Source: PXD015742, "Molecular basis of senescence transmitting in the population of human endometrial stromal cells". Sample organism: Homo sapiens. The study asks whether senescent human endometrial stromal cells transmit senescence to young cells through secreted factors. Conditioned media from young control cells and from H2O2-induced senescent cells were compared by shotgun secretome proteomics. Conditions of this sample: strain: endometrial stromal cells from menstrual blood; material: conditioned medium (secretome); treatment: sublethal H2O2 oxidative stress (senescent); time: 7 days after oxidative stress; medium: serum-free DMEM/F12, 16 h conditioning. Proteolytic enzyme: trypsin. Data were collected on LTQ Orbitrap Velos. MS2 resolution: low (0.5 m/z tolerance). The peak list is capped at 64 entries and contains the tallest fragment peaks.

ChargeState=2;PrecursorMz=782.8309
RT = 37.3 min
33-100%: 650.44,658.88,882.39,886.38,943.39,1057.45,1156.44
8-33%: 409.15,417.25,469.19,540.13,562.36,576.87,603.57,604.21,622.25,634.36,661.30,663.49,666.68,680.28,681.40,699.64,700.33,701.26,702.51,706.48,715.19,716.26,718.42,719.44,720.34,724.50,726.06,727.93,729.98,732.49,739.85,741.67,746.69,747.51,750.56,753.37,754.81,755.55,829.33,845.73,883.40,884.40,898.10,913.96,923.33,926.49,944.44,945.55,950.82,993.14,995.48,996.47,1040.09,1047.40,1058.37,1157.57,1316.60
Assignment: TFC(+57.02)VNGGEC(+57.02)FM(+15.99)VK
Confidence in the match: very high
Calculated monoisotopic mass: 1563.6520 Da | Explained intensity: 41% | Backbone bonds with an ion: 8 of 12 | Neutral mass: 1563.647 Da | Order not shown by the fragments: C9-K13
Interpreted peaks: 409.15: b3, 604.21: b5-H2O, 622.25: b5, 658.88: y11^2, 661.30: b6-H2O, 700.33: y5, 701.26: y5+i, 732.49: y12^2, 829.33: y6, 886.38: y7, 943.39: y8, 944.44: y8+i, 1057.45: y9, 1058.37: y9+i, 1156.44: y10, 1157.57: y10+i, 1316.60: y11